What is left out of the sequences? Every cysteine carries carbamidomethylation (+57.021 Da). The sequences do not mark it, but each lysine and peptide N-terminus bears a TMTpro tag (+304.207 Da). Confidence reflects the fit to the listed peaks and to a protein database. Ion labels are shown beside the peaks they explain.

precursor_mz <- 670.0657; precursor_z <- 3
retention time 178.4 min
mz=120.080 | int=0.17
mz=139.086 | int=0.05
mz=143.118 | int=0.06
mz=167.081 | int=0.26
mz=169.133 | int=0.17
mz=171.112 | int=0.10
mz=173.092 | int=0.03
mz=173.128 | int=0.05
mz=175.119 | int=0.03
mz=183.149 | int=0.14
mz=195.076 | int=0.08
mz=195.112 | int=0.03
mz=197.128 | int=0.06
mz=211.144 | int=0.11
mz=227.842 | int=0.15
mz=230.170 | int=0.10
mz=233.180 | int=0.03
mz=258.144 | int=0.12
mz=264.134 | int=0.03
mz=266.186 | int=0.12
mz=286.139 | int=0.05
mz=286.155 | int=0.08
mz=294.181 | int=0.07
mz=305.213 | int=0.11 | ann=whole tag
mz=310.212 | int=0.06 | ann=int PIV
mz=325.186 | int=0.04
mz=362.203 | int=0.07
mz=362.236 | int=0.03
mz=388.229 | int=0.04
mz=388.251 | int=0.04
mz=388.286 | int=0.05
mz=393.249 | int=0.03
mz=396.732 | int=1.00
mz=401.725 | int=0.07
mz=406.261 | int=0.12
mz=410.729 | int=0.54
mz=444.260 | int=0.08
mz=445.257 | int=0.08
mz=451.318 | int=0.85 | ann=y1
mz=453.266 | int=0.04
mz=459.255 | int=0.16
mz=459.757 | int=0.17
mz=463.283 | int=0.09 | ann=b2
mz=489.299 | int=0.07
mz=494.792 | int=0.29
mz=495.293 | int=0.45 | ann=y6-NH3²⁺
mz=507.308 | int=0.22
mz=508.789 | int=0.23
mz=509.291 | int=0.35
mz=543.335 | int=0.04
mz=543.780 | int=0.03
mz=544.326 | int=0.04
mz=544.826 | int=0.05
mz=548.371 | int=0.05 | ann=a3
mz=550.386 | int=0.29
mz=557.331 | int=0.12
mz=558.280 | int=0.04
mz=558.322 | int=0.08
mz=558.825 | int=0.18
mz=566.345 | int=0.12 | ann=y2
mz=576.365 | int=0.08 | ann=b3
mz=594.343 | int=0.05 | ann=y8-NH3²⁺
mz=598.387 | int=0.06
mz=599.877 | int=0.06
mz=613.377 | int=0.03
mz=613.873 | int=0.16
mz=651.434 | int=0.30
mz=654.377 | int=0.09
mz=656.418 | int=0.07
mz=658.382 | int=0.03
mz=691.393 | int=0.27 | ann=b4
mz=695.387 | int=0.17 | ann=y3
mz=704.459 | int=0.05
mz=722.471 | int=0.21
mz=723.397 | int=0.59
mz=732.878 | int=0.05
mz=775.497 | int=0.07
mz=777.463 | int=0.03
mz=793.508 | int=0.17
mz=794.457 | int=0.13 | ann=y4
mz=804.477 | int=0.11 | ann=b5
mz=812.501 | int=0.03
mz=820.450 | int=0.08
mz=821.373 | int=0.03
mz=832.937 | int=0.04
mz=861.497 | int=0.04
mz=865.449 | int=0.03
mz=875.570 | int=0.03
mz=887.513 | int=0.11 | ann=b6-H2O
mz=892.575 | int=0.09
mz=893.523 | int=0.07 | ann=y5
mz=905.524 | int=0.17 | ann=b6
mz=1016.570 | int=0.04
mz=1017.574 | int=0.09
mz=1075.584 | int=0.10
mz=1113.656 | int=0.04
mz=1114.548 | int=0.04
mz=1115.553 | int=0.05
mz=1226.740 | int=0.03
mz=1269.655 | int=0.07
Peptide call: SAIDLTPIVVEDK
Assignment confidence: 0.99
PTMs: only the fixed ones
Formula: C78[13C]14H156N16[15N]4O28
Mass error: +0.2 ppm
Share of listed intensity explained: 23%
Backbone bonds with an ion: 10 of 12
Measured neutral mass: 2007.175 Da
Order not shown by the fragments: S1-A2, P7-I8

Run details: The material is from Homo sapiens. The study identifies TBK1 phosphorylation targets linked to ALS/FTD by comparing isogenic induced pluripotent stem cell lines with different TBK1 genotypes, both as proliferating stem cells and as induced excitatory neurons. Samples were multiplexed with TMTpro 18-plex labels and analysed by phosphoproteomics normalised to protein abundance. Conditions of this sample: method: TMTpro 18-plex, Orbitrap HCD MS2. Protein digestion was performed with trypsin. Fragmented by HCD.